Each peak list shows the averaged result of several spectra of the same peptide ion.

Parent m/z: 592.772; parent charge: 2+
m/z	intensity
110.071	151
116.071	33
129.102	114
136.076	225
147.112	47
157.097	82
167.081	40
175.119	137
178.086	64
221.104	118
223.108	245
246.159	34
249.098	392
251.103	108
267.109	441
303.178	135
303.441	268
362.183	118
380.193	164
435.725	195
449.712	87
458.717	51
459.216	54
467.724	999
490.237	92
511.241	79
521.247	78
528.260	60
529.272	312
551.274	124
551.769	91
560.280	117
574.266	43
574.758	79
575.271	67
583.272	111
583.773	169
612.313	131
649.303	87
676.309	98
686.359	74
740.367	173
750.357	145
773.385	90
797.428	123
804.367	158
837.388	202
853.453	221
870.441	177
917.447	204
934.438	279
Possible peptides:
- YSPSTQM[+15.9949]QAR (confidence 0.99)
Molecular formula: C48H77N15O18S; Monoisotopic mass: 1183.5292 Da; Matched intensity: 41%
Ions assigned:
* 175.119 = y1
* 246.159 = y2
* 521.247 = y4
* 649.303 = y5
* 750.357 = y6
* 837.388 = y7
* 934.438 = y8
* 467.724 = y8^2
* 511.241 = y9^2
* 251.103 = b2
* 686.359 = y6-CH4SO
* 773.385 = y7-CH4SO
* 870.441 = y8-CH4SO
* 435.725 = y8-CH4SO^2
* 458.717 = y8-H2O^2
* 459.216 = y8-NH3^2
* 223.108 = a2
* 136.076 = Imm-Y

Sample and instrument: The sample was prepared from Escherichia coli. Fragmentation by HCD.